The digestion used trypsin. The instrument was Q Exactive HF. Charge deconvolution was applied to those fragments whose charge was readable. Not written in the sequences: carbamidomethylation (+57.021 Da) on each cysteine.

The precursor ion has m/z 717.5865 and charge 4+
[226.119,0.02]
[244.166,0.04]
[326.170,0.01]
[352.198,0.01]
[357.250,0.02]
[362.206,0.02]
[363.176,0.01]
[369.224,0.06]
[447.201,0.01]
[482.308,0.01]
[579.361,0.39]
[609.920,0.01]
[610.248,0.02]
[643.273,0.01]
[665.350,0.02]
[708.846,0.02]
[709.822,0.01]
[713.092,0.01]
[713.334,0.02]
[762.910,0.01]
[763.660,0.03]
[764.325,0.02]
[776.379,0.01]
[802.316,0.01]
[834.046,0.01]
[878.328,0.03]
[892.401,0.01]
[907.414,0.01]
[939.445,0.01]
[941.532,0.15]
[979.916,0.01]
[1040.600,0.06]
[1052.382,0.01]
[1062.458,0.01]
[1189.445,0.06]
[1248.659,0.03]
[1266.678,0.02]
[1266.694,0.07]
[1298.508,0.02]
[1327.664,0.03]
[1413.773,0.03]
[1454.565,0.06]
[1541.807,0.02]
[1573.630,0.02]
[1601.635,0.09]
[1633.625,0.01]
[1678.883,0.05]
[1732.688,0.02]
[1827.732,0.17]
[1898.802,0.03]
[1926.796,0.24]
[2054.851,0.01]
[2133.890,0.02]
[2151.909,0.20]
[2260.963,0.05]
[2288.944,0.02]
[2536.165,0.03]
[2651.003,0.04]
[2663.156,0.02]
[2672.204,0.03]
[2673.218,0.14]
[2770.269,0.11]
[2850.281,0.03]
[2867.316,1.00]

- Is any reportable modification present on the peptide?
  No, nothing to report.

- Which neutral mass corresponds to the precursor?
  By the relation M = (m/z − 1.00728) × 4, M is 2866.317 Da.

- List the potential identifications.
  PPHDSNDDSSHHQFPEVPQHPLPPR
Estimated probability: 99%
Lower-ranked matches: none found

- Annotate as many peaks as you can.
  369.224: y3, 482.308: y4, 579.361: y5, 941.532: y8, 1040.600: y9, 1266.694: y11, 1413.773: y12, 1541.807: y13, 1678.883: y14, 2536.165: y22, 2673.218: y23, 2770.269: y24, 447.201: b4, 878.328: b8, 1052.382: b10, 1189.445: b11, 1454.565: b13, 1601.635: b14, 1827.732: b16, 609.920: b16³⁺, 1926.796: b17, 2151.909: b19, 763.660: b20³⁺, 352.198: y3-NH3, 2133.890: b19-H2O, 1573.630: a14, 1898.802: a17, 713.334: precursor-NH3⁴⁺, 2867.316: precursor, 226.119: internal PQ, 326.170: internal PEV, 363.176: internal PQH